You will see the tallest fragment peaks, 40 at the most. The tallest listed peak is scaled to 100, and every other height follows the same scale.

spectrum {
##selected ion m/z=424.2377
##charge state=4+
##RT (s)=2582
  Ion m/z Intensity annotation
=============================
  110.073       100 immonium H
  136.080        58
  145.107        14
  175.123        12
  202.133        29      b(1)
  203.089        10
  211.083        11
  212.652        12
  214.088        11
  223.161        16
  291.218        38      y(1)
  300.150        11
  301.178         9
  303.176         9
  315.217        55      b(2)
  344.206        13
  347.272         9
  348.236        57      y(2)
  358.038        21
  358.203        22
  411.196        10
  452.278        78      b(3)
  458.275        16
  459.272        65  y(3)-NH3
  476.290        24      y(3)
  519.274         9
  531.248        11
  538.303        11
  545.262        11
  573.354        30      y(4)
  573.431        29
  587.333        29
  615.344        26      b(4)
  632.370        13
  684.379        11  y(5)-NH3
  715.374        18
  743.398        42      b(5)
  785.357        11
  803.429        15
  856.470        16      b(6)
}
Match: (+144.10)-GLHYQIHQPQGK(+144.10) (confident)
PTMs: an iTRAQ 4-plex tag on the N-terminus and an iTRAQ 4-plex tag on K12
Monoisotopic mass: 1692.9304 Da
Precursor mass error: -5.1 ppm
Share of listed intensity explained: 58%
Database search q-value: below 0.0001
Protein: dTDP-4-dehydrorhamnose 3,5-epimerase (rfbC, A0A2W1K158)
Protein positions: 59-70
Precursor neutral mass: 1692.922 Da
Stretches of unproven order: H7-Q8

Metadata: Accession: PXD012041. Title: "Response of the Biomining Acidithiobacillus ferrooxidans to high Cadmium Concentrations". The sample analysed here came from Acidithiobacillus ferrooxidans ATCC 53993. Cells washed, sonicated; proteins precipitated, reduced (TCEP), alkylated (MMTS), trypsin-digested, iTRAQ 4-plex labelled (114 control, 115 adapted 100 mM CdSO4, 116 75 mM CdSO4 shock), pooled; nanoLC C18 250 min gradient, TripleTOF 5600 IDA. Experimental condition: strain: ATCC 53993; material: cells; itraq mix: control (114), adapted to 100 mM CdSO4 (115), 60 min shock in 75 mM CdSO4 (116). Digestion was done with trypsin. Tandem mass spectra were obtained on TripleTOF 5600.